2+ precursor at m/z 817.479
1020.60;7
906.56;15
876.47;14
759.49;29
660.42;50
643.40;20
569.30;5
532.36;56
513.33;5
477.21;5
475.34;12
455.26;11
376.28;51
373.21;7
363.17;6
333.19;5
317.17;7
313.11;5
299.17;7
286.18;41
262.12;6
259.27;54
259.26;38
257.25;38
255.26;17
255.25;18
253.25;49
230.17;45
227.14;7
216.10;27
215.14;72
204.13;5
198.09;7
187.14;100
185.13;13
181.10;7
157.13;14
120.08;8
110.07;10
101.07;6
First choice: TIALNTNFVQGVK(tmt) (confidence 0.99)
Bonds covered: 9 of 12 | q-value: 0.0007 | Species: Mytilus galloprovincialis | Measured neutral mass: 1632.943 Da | Residues the ladder does not order: T1-I2, L4-T6
Assigned peaks: Imm-Q = 101.07, Imm-F = 120.08, internal IA-CO = 157.13, internal IA = 185.13, a2 = 187.14, internal NT-H2O = 198.09, b2 = 215.14, internal NT = 216.10, intact tag = 230.17, internal NF = 262.12, b3 = 286.18, internal ALN = 299.17, internal TNF = 363.17, y1 = 376.28, y2 = 475.34, internal NTNF = 477.21, y3 = 532.36, y4-NH3 = 643.40, y4 = 660.42, y5 = 759.49, y6 = 906.56, y7 = 1020.60

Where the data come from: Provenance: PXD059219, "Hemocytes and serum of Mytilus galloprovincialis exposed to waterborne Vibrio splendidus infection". The material is from Mytilus galloprovincialis. Sample conditions: run type: fraction series; material: hemocytes; tmt mix: 5 control and 5 Vibrio splendidus infected pools; fraction: high pH fraction 5. The sample was digested using trypsin. The measurements were made on LTQ Orbitrap Elite.